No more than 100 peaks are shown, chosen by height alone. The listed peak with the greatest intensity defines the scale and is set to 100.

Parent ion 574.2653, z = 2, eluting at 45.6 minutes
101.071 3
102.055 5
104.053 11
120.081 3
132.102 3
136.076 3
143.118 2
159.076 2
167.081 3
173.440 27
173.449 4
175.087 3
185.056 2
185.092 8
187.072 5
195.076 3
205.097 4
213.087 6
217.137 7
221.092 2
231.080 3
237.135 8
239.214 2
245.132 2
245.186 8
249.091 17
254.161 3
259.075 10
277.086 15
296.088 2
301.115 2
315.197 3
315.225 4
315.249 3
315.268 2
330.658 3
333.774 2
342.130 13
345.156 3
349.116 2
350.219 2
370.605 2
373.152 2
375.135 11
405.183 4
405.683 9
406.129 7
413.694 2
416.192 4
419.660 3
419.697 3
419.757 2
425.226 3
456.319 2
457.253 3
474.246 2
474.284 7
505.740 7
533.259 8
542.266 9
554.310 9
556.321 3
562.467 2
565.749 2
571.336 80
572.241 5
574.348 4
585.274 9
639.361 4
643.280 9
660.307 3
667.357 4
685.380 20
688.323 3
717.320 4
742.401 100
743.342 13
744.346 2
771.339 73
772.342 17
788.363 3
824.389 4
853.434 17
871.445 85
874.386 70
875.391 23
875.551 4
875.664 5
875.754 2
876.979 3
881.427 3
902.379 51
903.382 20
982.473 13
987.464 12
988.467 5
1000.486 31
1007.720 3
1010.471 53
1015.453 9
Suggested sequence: M[+15.9949]EEGNPRLW
Estimated confidence: 99%
PTMs: oxidation on M1
Calculated monoisotopic mass: 1146.5128 Da
Precursor mass error: +2.8 ppm
Bond coverage: 7 of 8
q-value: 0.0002
From protein: Serine incorporator 3 (SERINC3, Q13530)
Location: 194-202
Species: Homo sapiens
Annotation:
205.097,y1
474.284,y3
571.336,y4
685.380,y5
742.401,y6
871.445,y7
1000.486,y8
277.086,b2
406.129,b3
457.253,y3-NH3
554.310,y4-NH3
853.434,y7-H2O
982.473,y8-H2O
213.087,b2-CH4SO
259.075,b2-H2O
342.130,b3-CH4SO
249.091,a2
542.266,precursor-CH4SO^2
565.749,precursor-NH3^2
254.161,internal-PR
425.226,internal-GNPR
102.055,imm E
104.053,imm M
Likely also present: GENRDAQMLI, charge 2, m/z 573.78; its peaks: y1 132.102, b2 187.072, y2 245.186, b3 301.115, b5 572.241, b6 643.280, b7 771.339, b8 902.379

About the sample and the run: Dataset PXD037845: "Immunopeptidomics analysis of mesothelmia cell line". Sample species: Homo sapiens. Which protease was used? None; the peptides were measured undigested. Instrument | Orbitrap Fusion.